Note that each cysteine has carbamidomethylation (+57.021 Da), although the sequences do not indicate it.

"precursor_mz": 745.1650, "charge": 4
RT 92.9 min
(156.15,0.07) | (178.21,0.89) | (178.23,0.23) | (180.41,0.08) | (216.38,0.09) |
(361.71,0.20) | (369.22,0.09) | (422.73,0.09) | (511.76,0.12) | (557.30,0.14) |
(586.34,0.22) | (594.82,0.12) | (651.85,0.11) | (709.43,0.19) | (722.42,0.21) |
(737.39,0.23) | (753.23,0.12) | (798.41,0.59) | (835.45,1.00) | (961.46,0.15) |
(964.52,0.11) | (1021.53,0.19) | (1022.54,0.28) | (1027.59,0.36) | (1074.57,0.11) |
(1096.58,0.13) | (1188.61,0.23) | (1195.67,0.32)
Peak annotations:
835.45  y15++
798.41  y7
1195.67  b10
1188.61  y10
737.39  y13++
586.34  y5
961.46  y8
557.30  y15+++
1096.58  b9
1074.57  y9
369.22  int PVTA
Hits:
#1 GILQLDK[+114.0429]VDVIPVTAINLYPDGPEKR	0.90
Formula: C134H221N35O41 | Theoretical neutral mass: 2976.6284 Da | Mass error: +0.8 ppm | Matched intensity: 48% | Protein match: Glycoprotein integral membrane protein 1 (GINM1, Q9NU53) | Taxon: Homo sapiens | Precursor neutral mass: 2976.631 Da

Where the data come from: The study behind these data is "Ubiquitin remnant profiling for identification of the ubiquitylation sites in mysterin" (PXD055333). The sample comes from Homo sapiens. Experimental condition: strain: HEK293T; material: cells; extract: K-ε-GG ubiquitin remnant peptide enrichment. Protease: trypsin. Instrument = Orbitrap Fusion Lumos; fragmentation = HCD.